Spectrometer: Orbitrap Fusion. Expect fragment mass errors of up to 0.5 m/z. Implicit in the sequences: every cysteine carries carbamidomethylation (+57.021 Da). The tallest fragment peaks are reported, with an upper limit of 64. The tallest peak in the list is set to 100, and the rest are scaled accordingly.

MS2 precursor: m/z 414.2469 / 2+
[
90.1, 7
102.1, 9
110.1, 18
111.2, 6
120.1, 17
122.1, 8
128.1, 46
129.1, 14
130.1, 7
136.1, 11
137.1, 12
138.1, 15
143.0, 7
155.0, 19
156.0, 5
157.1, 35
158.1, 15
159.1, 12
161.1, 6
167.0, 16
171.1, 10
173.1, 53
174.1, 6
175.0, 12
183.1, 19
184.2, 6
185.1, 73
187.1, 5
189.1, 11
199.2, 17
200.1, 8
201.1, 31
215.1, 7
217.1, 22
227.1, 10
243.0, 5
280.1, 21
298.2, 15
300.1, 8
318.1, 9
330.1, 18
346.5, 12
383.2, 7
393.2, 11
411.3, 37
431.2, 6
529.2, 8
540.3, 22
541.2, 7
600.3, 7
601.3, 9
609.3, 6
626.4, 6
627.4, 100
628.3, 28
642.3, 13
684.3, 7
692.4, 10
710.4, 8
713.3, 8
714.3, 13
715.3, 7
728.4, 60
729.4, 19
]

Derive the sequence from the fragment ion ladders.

The precursor has m/z 414.2469 and charge 2+, which gives a neutral mass of 826.479 Da.

For the y series, read from the C-terminus and start from water plus a proton (19.018):
y 185.1: +166.1 = an open gap
y 298.2: +113.1 = L/I
y 411.3: +113.1 = L/I
y 540.3: +129.0 = E
y 627.4: +87.1 = S
y 728.4: +101.0 = T
From the final y ion to the whole peptide (MH+): 99.1 = V

What the steps support is VTSELL[166.1]; they leave the rest open. Any L could be I.

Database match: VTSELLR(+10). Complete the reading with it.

Gap 166.1 -> R(+10) (166.109)
Its calculated mass is 826.479 Da, and the precursor gives 826.479.

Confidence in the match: 99%
Fragment ions:
185.1  y1
298.2  y2
411.3  y3
540.3  y4
627.4  y5
728.4  y6
201.1  b2
167.0  y1-18
280.1  y2-18
393.2  y3-18
609.3  y5-18
710.4  y6-18
183.1  b2-18
173.1  a2
541.2  y4 isotope
628.3  y5 isotope
729.4  y6 isotope